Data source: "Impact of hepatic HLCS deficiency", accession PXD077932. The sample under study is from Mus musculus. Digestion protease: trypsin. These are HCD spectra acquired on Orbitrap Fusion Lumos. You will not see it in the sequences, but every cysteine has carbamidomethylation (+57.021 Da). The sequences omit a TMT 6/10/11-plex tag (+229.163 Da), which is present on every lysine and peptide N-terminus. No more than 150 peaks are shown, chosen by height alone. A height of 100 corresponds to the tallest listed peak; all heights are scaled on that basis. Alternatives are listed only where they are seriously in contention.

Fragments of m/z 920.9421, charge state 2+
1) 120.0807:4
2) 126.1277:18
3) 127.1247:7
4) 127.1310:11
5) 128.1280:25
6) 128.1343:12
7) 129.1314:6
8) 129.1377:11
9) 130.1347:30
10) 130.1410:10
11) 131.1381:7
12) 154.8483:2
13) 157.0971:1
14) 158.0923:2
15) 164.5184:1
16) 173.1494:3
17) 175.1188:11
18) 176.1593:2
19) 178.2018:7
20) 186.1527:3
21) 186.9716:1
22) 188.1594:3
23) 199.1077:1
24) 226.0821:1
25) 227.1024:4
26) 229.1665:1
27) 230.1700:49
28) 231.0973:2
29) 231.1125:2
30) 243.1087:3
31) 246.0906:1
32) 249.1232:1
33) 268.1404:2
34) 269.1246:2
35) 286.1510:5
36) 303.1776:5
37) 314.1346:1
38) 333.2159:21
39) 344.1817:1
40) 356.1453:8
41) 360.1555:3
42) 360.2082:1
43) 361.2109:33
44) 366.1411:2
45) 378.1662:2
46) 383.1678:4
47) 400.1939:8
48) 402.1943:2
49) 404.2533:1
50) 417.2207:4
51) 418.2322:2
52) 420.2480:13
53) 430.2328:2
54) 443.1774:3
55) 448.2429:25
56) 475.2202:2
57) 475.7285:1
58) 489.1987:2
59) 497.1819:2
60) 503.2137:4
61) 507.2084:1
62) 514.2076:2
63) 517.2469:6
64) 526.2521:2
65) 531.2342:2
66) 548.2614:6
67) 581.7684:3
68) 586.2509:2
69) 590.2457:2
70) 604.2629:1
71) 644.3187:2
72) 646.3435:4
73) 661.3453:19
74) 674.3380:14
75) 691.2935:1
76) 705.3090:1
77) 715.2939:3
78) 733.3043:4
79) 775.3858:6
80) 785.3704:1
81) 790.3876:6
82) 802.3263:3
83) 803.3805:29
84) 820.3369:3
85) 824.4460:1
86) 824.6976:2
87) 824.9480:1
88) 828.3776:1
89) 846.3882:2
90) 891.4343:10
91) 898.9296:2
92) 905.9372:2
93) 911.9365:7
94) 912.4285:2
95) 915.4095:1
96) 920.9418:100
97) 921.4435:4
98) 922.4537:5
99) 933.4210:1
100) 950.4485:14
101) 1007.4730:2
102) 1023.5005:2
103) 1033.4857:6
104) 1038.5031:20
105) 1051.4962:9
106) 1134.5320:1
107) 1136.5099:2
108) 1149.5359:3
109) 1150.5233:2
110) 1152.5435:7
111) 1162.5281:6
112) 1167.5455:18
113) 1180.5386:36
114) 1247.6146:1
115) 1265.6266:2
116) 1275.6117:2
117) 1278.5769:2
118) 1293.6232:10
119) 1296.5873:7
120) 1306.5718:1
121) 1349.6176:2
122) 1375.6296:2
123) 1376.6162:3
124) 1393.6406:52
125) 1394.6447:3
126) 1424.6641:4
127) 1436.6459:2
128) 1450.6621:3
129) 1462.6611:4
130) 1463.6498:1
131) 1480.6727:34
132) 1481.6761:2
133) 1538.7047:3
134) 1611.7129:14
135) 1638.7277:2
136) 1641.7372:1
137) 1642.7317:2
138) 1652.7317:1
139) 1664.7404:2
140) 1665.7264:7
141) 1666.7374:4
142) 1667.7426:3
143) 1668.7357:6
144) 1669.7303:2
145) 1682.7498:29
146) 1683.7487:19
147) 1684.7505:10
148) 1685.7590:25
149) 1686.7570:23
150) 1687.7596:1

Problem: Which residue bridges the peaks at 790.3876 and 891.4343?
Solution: Taking the difference yields 101.0467, in agreement with threonine (T), residue mass 101.0477.

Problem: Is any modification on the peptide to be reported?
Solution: No reportable modification.

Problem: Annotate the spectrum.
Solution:
y1 +R	175.1188
y2 +Q	303.1776
y3 +N	417.2207
y4 +M	548.2614
y5 +I	661.3453
y6 +E	790.3876
y7 +T	891.4343
y8 +F	1038.5031
y9 +E	1167.5455
y10 +E	1296.5873
y11 +P	1393.6406
y12 +S	1480.6727
b1 +M	361.2109
b2 +S	448.2429
b4 +PE	674.3380
b5 +E	803.3805
b6 +F	950.4485
b7 +T	1051.4962
b8 +E	1180.5386
b9 +I	1293.6232
b10 +M	1424.6641
b11 +N	1538.7047
y1-NH3	158.0923
y2-NH3	286.1510
y3-NH3	400.1939
y4-NH3	531.2342
y5-NH3	644.3187
y9-H2O	1149.5359
y9-NH3	1150.5233
y10-H2O	1278.5769
y11-H2O	1375.6296
y11-NH3	1376.6162
y12-H2O	1462.6611
b2-H2O	430.2328
b5-H2O	785.3704
b7-H2O	1033.4857
b8-H2O	1162.5281
b9-H2O	1275.6117
a1	333.2159
a2	420.2480
a4	646.3435
a5	775.3858
a6	922.4537
a7	1023.5005
a8	1152.5435
a9	1265.6266
precursor-H2O²⁺	911.9365
precursor²⁺	920.9418
internal PE-CO	199.1077
internal PE	227.1024
internal TE	231.0973
internal FT-H2O	231.1125
internal NQ	243.1087
internal MN	246.0906
internal FT	249.1232
internal SPE	314.1346
internal TEI	344.1817
internal PEE	356.1453
internal EFT-H2O	360.1555
internal EFT	378.1662
internal SPEE	443.1774
internal TEIM	475.2202
internal PEEF	503.2137
internal EEFT	507.2084
internal PEEFT	604.2629
internal PEEFTE	733.3043
immonium F	120.0807
tag ion	230.1700
reporter ion	126.1277
reporter ion	127.1247
reporter ion	127.1310
reporter ion	128.1280
reporter ion	128.1343
reporter ion	129.1314
reporter ion	129.1377
reporter ion	130.1347
reporter ion	130.1410
reporter ion	131.1381
precursor²⁺ M+1	921.4435
y11 M+1	1394.6447
y12 M+1	1481.6761

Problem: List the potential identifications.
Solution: MSPEEFTEIMNQR - 99%